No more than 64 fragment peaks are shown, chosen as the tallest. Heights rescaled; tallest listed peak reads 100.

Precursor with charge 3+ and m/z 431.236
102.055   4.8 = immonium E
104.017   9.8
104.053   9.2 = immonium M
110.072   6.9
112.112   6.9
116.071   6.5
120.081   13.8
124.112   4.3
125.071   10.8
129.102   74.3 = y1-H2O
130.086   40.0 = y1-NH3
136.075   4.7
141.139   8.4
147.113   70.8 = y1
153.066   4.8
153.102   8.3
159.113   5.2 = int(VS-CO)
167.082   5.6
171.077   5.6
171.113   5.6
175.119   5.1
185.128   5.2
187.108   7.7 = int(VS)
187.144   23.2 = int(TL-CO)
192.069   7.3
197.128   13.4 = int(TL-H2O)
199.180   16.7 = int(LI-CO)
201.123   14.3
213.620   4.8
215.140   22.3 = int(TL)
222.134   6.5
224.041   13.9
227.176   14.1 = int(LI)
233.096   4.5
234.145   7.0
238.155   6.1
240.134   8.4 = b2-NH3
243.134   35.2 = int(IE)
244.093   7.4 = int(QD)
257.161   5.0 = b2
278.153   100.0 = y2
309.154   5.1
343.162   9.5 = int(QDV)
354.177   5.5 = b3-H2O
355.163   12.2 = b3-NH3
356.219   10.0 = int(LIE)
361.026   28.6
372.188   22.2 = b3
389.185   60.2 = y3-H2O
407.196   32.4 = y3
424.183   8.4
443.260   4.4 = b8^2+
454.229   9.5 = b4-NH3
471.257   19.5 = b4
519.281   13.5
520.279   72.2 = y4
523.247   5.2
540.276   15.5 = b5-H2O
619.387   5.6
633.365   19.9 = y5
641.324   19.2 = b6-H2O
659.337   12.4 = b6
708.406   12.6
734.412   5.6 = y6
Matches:
1. KQDVSTLIEMK (confidence 99%)
PTMs: none
Molecular formula: C55H98N14O19S
Share of listed intensity explained: 75%
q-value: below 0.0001
From protein: 3D-(3,5/4)-trihydroxycyclohexane-1,2-dione hydrolase (iolD, P42415)
Observed mass: 1290.686 Da

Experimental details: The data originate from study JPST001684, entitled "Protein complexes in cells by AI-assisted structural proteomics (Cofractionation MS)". The sample was sourced from Bacillus subtilis subsp. subtilis str. 168. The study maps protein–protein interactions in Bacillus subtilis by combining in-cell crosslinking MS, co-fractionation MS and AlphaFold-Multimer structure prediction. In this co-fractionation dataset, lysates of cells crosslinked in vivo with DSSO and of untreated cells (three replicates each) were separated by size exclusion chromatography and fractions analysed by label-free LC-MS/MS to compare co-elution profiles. Sample conditions: strain: 168. Proteins were digested with trypsin. Instrument: Q Exactive.